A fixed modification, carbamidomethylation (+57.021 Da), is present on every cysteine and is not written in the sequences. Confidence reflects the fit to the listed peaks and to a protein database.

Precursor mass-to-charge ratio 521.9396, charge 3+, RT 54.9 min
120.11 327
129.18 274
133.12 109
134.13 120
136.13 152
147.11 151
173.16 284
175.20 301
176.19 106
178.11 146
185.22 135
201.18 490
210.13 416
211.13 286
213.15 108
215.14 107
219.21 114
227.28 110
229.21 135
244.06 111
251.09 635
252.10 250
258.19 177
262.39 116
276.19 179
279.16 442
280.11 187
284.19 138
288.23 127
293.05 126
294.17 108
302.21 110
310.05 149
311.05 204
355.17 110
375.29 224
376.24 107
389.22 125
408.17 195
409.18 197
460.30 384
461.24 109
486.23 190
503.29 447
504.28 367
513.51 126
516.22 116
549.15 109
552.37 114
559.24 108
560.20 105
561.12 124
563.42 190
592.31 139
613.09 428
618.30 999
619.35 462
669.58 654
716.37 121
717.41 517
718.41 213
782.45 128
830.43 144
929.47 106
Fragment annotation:
m/z 175.20: y1
m/z 375.29: y3
m/z 504.28: y4
m/z 619.35: y5
m/z 718.41: y6
m/z 201.18: b2
m/z 173.16: a2
m/z 288.23: y2 or b3
m/z 516.22: precursor-H2O³⁺
Interpretation: VTSLTACLVDQ[+0.9840]SLR (speculative, 30%); or VTSLTACLVDQSLR at M+1 (speculative, 15%); or other (tentative, 55%)
Precursor neutral mass: 1562.797 Da

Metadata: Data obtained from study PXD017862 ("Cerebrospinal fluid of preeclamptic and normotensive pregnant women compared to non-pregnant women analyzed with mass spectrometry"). Organism: Homo sapiens. The study asks whether pregnancy-related proteins in cerebrospinal fluid are associated with preeclampsia. CSF collected at spinal anesthesia from preeclamptic women, normotensive pregnant women and non-pregnant women was compared by label-free proteomics. Sample conditions: material: cerebrospinal fluid. Proteins were cut into peptides with trypsin. Recorded with HCD fragmentation (instrument: Orbitrap Fusion Lumos). Expect fragment mass errors of up to 0.5 m/z.